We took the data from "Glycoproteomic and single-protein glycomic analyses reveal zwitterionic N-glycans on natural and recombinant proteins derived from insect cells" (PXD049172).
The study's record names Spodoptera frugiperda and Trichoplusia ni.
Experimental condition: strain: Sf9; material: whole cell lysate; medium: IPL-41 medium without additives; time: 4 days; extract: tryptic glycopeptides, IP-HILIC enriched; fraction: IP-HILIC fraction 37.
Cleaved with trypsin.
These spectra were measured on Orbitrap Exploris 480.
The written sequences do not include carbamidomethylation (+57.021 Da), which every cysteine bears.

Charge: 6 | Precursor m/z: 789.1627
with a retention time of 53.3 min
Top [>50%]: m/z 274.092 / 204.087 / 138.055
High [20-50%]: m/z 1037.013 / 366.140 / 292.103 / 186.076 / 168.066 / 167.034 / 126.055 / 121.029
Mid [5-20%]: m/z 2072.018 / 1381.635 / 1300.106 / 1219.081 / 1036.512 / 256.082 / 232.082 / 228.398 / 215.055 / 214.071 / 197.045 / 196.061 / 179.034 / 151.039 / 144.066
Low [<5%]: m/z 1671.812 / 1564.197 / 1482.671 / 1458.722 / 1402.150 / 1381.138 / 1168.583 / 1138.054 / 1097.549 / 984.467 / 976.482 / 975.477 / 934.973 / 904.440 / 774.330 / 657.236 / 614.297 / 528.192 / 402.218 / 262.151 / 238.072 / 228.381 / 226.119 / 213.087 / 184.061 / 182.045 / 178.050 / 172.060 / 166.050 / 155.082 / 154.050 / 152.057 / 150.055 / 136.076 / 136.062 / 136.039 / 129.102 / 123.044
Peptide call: KLCPDCPLLAPLN[+2861.0001]DSR [90%]
Elemental formula: C188H309N31O104S2
Monoisotopic mass: 4728.9285 Da
Precursor error: +0.9 ppm
Matched intensity: 69%
Backbone bonds with an ion: 7 of 15
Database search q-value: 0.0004
Order not fixed by the main ion series: K1-C3, P4-D5, P7-L8, P11-D14, S15-R16
Peaks accounted for:
* 138.06 = oxonium HexNAc fragment
* 144.07 = oxonium HexNAc fragment
* 168.07 = oxonium HexNAc-2H2O
* 186.08 = oxonium HexNAc-H2O
* 204.09 = oxonium HexNAc
* 213.09 = internal PD
* 262.15 = y2+
* 274.09 = oxonium NeuAc-H2O
* 292.10 = oxonium NeuAc
* 366.14 = oxonium HexHexNAc
* 402.22 = b3+
* 528.19 = oxonium Hex2HexNAc
* 614.30 = b5+
* 657.24 = oxonium HexHexNAcNeuAc
* 774.33 = b6+
* 934.97 = Y0++
* 984.47 = b8+
* 1036.51 = Y1++
* 1037.01 = Y1++ 13C
* 1097.55 = b9+
* 1138.05 = Y2++
* 1168.58 = b10+
* 1219.08 = Y3++
* 1300.11 = Y4++
* 1381.14 = Y5++
* 1381.64 = Y5++ 13C
* 2072.02 = Y1+